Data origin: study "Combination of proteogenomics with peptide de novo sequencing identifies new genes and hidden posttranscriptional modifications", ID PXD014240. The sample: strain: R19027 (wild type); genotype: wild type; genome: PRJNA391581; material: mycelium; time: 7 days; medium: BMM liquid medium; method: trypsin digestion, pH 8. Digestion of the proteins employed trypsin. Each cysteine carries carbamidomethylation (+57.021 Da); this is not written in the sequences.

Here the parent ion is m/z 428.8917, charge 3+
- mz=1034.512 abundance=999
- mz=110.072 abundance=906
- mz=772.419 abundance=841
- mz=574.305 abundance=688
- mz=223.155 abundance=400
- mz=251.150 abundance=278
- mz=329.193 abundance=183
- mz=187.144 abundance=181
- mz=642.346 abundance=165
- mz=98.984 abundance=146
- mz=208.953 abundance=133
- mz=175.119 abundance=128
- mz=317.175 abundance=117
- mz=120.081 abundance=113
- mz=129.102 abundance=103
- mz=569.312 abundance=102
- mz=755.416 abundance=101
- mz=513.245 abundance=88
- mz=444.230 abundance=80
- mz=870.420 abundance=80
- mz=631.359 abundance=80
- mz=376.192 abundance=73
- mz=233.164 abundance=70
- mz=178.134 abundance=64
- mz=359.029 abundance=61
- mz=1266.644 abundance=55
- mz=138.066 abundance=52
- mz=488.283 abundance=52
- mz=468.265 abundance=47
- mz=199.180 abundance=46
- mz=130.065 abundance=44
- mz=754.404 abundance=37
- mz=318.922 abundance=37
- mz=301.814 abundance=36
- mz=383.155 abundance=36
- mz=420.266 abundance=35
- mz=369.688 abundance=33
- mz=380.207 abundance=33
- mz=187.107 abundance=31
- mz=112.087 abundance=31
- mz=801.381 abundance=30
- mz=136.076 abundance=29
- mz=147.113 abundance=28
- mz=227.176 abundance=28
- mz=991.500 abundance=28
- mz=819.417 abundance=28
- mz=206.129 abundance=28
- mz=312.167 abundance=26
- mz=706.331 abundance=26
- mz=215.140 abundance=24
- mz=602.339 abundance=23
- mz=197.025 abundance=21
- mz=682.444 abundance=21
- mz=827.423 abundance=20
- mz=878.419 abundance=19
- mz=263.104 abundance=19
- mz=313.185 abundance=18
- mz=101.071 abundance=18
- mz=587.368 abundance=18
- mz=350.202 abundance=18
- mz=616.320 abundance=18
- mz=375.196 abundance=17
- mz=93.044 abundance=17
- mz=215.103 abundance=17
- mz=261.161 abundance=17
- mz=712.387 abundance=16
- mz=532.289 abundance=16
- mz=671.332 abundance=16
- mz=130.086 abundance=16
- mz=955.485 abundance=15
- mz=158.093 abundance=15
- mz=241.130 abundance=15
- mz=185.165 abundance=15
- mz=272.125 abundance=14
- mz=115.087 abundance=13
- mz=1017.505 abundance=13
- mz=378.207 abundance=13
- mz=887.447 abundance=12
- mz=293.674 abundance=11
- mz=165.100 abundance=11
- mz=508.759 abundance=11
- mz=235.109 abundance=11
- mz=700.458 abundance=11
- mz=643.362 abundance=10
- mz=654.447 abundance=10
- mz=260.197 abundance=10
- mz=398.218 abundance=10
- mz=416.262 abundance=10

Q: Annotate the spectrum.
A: 110.07 -> imm H | 112.09 -> imm R-NH3 | 120.08 -> imm F | 158.09 -> y1-NH3+ | 165.10 -> y3++ | 175.12 -> y1+ | 223.16 -> a2+ | 233.16 -> LF-CO internal | 235.11 -> FD-CO internal | 251.15 -> b2+ | 261.16 -> LF internal | 263.10 -> FD internal | 293.67 -> y5++ | 312.17 -> y3-NH3+ | 329.19 -> y3+ | 380.21 -> b3-H2O+ | 398.22 -> b3+ | 444.23 -> y7++ | 468.27 -> y4-NH3+ | 508.76 -> y8-H2O++ | 513.25 -> b4+ | 569.31 -> y5-NH3+ | 574.31 -> y9++ | 754.40 -> y6-H2O+ | 772.42 -> y6+ | 870.42 -> y7-NH3+ | 887.45 -> y7+ | 1034.51 -> y8+

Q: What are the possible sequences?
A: HLFDWTRPGR
Estimated confidence: 99%

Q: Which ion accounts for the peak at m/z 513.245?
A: m/z 513.245 = b4+; the first 4 residues (HLFD), charge 1+.

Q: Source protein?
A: Linoleate diol synthase (SMACR_09193, A0A8S9A3N1), residues 697 to 706.